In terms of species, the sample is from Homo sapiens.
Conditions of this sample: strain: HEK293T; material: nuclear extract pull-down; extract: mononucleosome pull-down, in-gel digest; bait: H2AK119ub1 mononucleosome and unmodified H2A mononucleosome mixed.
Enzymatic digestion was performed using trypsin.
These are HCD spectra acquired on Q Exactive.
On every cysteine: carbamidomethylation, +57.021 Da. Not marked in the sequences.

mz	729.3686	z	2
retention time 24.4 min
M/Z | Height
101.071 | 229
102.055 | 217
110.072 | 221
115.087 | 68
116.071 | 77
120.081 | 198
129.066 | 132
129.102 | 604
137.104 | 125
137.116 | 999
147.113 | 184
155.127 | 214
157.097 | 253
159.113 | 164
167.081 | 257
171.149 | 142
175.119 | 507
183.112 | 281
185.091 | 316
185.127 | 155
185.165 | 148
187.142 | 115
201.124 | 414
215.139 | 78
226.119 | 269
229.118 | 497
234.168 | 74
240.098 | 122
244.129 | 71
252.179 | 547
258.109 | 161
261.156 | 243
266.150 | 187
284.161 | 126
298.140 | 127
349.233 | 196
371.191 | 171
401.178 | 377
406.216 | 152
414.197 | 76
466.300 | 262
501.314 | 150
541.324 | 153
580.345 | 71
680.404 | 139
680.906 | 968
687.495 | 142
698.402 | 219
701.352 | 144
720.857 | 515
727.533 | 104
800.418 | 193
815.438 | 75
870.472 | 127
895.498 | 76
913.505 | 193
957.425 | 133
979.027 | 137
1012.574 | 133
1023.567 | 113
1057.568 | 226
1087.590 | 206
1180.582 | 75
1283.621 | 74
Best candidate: REDLEAGGENLVR [fairly confident, 90%]
Modifications: none
Chemical formula: C59H100N20O23
Precursor mass error: -3.0 ppm
Explained intensity: 16%
Bonds covered: 4 of 12
Source protein: PR domain zinc finger protein 15 (PRDM15, P57071)
Observed mass: 1456.723 Da
Peak identities: 102.06 -> imm(E); 175.12 -> y1; 401.18 -> b3; 501.31 -> y4; 720.86 -> parent-NH3(2+); 815.44 -> y8; 957.43 -> b9; 1057.57 -> y10; 1283.62 -> b12